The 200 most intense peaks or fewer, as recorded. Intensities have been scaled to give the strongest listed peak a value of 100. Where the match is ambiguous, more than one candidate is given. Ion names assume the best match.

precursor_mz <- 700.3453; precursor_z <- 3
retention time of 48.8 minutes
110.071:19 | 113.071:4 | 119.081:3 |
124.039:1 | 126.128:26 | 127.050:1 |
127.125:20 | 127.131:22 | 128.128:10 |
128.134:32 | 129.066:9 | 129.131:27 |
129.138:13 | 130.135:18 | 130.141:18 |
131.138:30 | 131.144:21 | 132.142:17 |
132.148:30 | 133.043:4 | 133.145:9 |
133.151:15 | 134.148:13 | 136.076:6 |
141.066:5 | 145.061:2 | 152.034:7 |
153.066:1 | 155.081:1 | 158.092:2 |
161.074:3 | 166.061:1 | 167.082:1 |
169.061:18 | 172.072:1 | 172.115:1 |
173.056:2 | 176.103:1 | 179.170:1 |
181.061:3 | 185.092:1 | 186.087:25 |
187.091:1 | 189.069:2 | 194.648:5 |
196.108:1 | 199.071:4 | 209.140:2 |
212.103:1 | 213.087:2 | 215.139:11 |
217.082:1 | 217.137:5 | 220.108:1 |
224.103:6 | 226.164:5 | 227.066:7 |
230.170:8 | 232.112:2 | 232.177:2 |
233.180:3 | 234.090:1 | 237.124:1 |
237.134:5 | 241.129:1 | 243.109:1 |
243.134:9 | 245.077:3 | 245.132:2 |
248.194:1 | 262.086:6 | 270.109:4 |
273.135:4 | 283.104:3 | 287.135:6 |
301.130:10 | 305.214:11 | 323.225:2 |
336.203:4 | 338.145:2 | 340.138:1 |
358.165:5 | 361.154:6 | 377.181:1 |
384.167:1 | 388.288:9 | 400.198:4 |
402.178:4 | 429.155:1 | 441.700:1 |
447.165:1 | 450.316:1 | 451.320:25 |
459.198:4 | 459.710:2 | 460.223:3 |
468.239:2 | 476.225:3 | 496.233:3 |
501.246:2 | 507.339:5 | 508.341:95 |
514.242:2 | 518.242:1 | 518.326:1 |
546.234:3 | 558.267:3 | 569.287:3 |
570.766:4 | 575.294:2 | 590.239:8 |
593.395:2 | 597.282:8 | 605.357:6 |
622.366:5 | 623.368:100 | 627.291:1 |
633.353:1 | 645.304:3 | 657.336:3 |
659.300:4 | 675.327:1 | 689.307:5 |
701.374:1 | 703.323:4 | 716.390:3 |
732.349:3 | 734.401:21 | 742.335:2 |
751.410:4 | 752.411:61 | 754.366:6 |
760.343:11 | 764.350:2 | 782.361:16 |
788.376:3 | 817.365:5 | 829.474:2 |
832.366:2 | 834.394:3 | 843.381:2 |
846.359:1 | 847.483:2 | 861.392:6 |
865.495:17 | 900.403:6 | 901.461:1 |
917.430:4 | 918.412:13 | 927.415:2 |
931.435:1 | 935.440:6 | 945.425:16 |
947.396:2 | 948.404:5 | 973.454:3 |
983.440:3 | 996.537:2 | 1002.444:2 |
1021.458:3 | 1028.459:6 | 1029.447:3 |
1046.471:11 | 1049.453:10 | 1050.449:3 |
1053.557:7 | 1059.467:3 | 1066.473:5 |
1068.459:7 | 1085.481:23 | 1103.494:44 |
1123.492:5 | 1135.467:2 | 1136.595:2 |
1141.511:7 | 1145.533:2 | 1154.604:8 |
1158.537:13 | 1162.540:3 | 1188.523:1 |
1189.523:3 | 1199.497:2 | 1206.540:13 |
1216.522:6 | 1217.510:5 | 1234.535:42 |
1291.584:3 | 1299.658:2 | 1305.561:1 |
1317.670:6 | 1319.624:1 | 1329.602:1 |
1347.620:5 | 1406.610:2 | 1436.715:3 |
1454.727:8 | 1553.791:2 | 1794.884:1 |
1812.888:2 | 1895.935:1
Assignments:
y1: 451.320
y1++: 226.164
y2: 508.341
y3: 623.368
y4: 752.411
y5: 865.495
y6: 996.537
y7: 1053.557
y8: 1154.604
y9: 1317.670
y10: 1454.727
y11: 1553.791
y13: 1812.888
b2: 186.087
b3: 287.135
b4: 447.165
b5: 546.234
b6: 645.304
b7: 782.361
b8: 945.425
b9: 1046.471
b10: 1103.494
b11: 1234.535
b12: 1347.620
y3-H2O: 605.357
y4-H2O: 734.401
y5-H2O: 847.483
y8-H2O: 1136.595
y9-H2O: 1299.658
y10-H2O: 1436.715
y13-H2O: 1794.884
y14-H2O: 1895.935
b2-NH3: 169.061
b3-NH3: 270.109
b4-H2O: 429.155
b6-H2O: 627.291
b7-H2O: 764.350
b8-H2O: 927.415
b9-H2O: 1028.459
b9-NH3: 1029.447
b10-H2O: 1085.481
b11-H2O: 1216.522
b11-NH3: 1217.510
b12-H2O: 1329.602
a2: 158.092
a5: 518.242
a7: 754.366
a8: 917.430
a11: 1206.540
a12: 1319.624
int. DG-CO: 145.061
int. GM-CO: 161.074
int. DG: 173.056
int. GM: 189.069
int. VH-CO: 209.140
int. LE-CO: 215.139
int. ED-CO: 217.082
int. ML-CO: 217.137
int. ED-H2O: 227.066
int. TC[Carbamidomethyl]-CO: 234.090
int. VH: 237.134
int. LE: 243.134
int. ED: 245.077
int. ML: 245.132
int. TC[Carbamidomethyl]: 262.086
int. HY-CO: 273.135
int. HY: 301.130
int. VVH: 336.203
int. TC[Carbamidomethyl]V: 361.154
int. HYT-H2O: 384.167
int. VHY: 400.198
int. HYT: 402.178
int. HYTG: 459.198
int. TC[Carbamidomethyl]VV: 460.223
int. C[Carbamidomethyl]VVH: 496.233
int. VHYT: 501.246
Imm-H: 110.071
Imm-C(cam): 133.043
Imm-Y: 136.076
tag ion: 305.214
reporter: 126.128
reporter: 127.125
reporter: 127.131
reporter: 128.128
reporter: 128.134
reporter: 129.131
reporter: 129.138
reporter: 130.135
reporter: 130.141
reporter: 131.138
reporter: 131.144
reporter: 132.142
reporter: 132.148
reporter: 133.145
reporter: 133.151
reporter: 134.148
b2 isotope: 187.091
Interpretation: GQTC[Carbamidomethyl]VVHYTGMLEDGK[TMTpro]
Chance of being right: 0.99
Matched intensity: 77%
Bond coverage: 14 of 15
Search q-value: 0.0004
From protein: Peptidyl-prolyl cis-trans isomerase FKBP1A (Fkbp1a, Q62658)
Position in protein: 20-35
Protein's organism: Rattus norvegicus
Precursor neutral mass: 2098.014 Da

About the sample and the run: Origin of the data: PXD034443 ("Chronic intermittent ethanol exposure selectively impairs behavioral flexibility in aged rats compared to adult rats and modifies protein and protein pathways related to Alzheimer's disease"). In terms of species, the sample is from Rattus norvegicus. Sample details: material: hippocampus; time: young adult (8 weeks old at start); tmt mix: ethanol gavage and water gavage rats; fraction: 15. The digesting enzyme was trypsin. Instrument | Q Exactive HF.